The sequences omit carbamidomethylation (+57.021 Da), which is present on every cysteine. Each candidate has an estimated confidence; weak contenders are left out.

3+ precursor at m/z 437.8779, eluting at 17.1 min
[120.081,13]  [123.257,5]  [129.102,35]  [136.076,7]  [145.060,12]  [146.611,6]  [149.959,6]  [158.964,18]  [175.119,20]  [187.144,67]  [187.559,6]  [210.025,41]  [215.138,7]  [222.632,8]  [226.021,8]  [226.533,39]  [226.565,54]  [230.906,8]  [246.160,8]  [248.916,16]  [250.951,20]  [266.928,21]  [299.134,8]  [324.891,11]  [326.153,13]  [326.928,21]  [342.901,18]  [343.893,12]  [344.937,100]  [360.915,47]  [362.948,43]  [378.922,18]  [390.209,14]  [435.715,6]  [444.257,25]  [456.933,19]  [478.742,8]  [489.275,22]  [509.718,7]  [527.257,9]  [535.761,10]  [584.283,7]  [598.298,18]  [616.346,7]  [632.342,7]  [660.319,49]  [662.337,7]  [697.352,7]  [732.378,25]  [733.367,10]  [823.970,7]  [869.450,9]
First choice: GSPNSHGWVNTR
Confidence: 0.90
Error: +0.2 ppm
Bonds covered: 8 of 11
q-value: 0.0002
Neutral mass: 1310.612 Da
Order not fixed by the main ion series: G1-S2, G7-W8, N10-T11
Fragment assignments: b2+ (145.060) | y1+ (175.119) | y3+ (390.209) | y8++ (478.742) | y4+ (489.275) | b10-H2O++ (509.718) | y9++ (535.761) | y10++ (584.283) | y6+ (732.378) | y7+ (869.450)

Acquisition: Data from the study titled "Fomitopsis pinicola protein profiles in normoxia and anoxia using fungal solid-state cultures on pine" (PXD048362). Sample organism: Fomitopsis pinicola. The digestion used trypsin. MS/MS acquired on Orbitrap Exploris 480.